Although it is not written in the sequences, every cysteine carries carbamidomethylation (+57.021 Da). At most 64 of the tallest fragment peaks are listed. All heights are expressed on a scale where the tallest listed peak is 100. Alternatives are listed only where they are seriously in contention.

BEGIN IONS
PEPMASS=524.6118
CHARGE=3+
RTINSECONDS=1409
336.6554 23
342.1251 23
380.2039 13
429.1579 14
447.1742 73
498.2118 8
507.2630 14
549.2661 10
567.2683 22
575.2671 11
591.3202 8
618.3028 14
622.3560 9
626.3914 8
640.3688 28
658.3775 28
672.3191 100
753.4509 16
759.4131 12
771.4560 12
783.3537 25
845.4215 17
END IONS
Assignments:
447.1742: y4
575.2671: y5
672.3191: y6
658.3775: b6
771.4560: b7
429.1579: y4-H2O
783.3537: y7-H2O
549.2661: y10-NH3^2+
640.3688: b6-H2O
753.4509: b7-H2O
Ranking:
1. EKISVTLEPKPDES, probability 0.90
Intensity explained: 65%; Bond coverage: 5 of 13; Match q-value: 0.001; Precursor neutral mass: 1570.814 Da

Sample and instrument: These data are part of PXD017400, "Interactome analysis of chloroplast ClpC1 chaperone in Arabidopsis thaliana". The sample material stems from Arabidopsis thaliana. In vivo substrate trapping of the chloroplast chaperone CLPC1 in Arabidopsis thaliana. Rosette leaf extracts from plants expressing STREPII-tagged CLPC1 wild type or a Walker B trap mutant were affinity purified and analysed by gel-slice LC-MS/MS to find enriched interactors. Conditions of this sample: material: rosette leaf, StrepTactin affinity eluate. enzyme=trypsin. Mass spectrometer: Q Exactive.